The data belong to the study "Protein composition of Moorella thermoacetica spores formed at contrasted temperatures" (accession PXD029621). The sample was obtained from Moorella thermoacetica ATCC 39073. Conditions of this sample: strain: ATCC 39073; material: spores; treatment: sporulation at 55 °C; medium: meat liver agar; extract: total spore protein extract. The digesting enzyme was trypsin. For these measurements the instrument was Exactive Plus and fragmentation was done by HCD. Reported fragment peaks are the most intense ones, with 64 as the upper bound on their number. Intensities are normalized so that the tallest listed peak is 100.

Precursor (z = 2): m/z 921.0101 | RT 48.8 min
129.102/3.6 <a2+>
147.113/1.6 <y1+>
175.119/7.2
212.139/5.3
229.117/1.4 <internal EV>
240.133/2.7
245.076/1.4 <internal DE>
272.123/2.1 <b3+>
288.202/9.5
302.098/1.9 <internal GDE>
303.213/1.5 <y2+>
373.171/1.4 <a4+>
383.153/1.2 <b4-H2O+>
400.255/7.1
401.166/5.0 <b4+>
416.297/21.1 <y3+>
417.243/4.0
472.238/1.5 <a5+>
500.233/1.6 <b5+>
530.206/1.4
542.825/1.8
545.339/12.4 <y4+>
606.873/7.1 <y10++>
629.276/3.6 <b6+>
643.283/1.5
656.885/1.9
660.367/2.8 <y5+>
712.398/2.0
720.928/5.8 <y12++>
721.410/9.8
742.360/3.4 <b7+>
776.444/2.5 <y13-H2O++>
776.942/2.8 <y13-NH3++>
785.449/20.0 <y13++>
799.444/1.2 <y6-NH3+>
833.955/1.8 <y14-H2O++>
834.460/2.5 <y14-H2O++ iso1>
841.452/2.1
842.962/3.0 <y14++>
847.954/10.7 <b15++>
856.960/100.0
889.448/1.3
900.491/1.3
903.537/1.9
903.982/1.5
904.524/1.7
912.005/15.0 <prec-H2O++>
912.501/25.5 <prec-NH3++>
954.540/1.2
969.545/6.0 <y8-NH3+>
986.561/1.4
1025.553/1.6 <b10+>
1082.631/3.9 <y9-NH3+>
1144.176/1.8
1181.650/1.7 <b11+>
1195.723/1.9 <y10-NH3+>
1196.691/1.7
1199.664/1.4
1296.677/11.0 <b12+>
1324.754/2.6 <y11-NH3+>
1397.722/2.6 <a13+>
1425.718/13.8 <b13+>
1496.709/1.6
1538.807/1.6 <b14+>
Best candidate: VGDEVEIIGLRDEIRK
How sure: very strong
Mods: none | Formula: C79H137N23O27 | Error: +0.1 ppm | Share of listed intensity explained: 55% | Bond coverage: 12 of 15 | Observed mass: 1840.006 Da